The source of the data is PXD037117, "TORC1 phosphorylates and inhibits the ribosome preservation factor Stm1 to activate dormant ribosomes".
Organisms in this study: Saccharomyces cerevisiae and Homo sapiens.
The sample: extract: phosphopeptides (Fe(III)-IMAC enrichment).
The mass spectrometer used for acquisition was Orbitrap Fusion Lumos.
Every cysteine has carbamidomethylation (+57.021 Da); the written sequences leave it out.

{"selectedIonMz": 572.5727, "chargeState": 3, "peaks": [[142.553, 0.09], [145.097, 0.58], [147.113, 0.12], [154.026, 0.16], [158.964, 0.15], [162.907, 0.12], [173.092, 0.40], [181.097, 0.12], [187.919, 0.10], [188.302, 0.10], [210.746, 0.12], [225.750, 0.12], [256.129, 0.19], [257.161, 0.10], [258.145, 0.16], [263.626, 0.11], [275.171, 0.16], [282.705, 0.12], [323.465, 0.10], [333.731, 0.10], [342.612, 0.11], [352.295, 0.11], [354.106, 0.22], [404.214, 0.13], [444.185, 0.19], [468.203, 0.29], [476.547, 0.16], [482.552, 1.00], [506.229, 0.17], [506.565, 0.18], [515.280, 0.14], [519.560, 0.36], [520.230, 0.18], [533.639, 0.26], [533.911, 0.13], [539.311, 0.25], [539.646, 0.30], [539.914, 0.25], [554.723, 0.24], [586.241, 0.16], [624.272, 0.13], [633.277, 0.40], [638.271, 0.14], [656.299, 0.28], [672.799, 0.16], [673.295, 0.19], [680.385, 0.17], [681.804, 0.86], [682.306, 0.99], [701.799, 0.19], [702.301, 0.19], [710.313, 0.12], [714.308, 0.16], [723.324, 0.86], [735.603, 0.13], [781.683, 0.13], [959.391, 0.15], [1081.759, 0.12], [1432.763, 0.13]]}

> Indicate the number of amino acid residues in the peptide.
It has 14 residues.

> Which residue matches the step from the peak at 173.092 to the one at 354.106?
Spacing 181.014 -> threonine (T) with phosphorylation, residue mass 181.014.

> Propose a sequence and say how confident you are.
{"TAT(ph)PTNEHQHDEQK": "high, 95%"}

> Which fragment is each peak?
147.113	y1
275.171	y2
404.214	y3
656.299	y5
633.277	y10 2+
681.804	y11 2+
173.092	b2
354.106	b3
257.161	y2-H2O
258.145	y2-NH3
624.272	y10-H2O 2+
672.799	y11-H2O 2+
673.295	y11-NH3 2+
723.324	y12-H3PO4 2+
256.129	b3-H3PO4
145.097	a2
539.914	prec-H3PO4 3+
682.306	y11 2+ isotope

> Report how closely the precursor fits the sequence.
The calculated value is m/z 572.5722, and the resulting error is +0.9 ppm.

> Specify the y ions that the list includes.
y1, y2, y3, y5, y10 and y11.